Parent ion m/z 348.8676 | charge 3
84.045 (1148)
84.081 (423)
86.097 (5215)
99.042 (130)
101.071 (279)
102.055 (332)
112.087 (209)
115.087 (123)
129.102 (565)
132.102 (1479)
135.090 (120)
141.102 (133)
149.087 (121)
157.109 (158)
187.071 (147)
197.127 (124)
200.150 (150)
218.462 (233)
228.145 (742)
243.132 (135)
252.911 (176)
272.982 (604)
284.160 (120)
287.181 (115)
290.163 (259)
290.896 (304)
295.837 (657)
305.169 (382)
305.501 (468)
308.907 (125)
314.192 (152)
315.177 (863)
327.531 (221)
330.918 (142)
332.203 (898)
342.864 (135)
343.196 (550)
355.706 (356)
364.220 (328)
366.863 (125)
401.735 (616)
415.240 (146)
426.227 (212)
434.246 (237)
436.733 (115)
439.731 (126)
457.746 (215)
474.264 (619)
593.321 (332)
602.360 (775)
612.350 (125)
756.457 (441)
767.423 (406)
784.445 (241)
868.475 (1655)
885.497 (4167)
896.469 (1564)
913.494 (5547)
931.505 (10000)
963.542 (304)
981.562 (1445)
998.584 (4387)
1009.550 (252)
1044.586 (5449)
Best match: RASQKRGEL, 99%
Mods: none; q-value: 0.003; Source protein: Zinc finger CCCH domain-containing protein 11A (ZC3H11A, O75152); Location: 368-376; Organism: Homo sapiens
Identified fragments:
84.045 (1148) = immonium E-H2O
84.081 (423) = immonium K-NH3
86.097 (5215) = immonium L/I
99.042 (130) = unassigned
101.071 (279) = immonium Q
102.055 (332) = immonium E
112.087 (209) = immonium R-NH3
115.087 (123) = unassigned
129.102 (565) = unassigned
132.102 (1479) = y1
135.090 (120) = unassigned
141.102 (133) = unassigned
149.087 (121) = b3-H2O++
157.109 (158) = unassigned
187.071 (147) = unassigned
197.127 (124) = unassigned
200.150 (150) = a2
218.462 (233) = unassigned
228.145 (742) = b2
243.132 (135) = y2-H2O
252.911 (176) = unassigned
272.982 (604) = unassigned
284.160 (120) = unassigned
287.181 (115) = a3
290.163 (259) = unassigned
290.896 (304) = unassigned
295.837 (657) = unassigned
305.169 (382) = unassigned
305.501 (468) = unassigned
308.907 (125) = unassigned
314.192 (152) = unassigned
315.177 (863) = b3
327.531 (221) = unassigned
330.918 (142) = unassigned
332.203 (898) = unassigned
342.864 (135) = prec-H2O+++
343.196 (550) = prec-NH3+++
355.706 (356) = b6-NH3++
364.220 (328) = b6++
366.863 (125) = unassigned
401.735 (616) = unassigned
415.240 (146) = unassigned
426.227 (212) = unassigned
434.246 (237) = unassigned
436.733 (115) = unassigned
439.731 (126) = unassigned
457.746 (215) = unassigned
474.264 (619) = y4
593.321 (332) = unassigned
602.360 (775) = y5
612.350 (125) = unassigned
756.457 (441) = a7
767.423 (406) = b7-NH3
784.445 (241) = b7
868.475 (1655) = unassigned
885.497 (4167) = a8
896.469 (1564) = b8-NH3
913.494 (5547) = b8
931.505 (10000) = unassigned
963.542 (304) = unassigned
981.562 (1445) = unassigned
998.584 (4387) = unassigned
1009.550 (252) = unassigned
1044.586 (5449) = prec

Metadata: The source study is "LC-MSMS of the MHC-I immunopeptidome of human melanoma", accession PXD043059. organism=Homo sapiens. Experimental condition: extract: MHC class I immunoprecipitated peptides. No protease was added before measurement. Instrument for these spectra: orbitrap.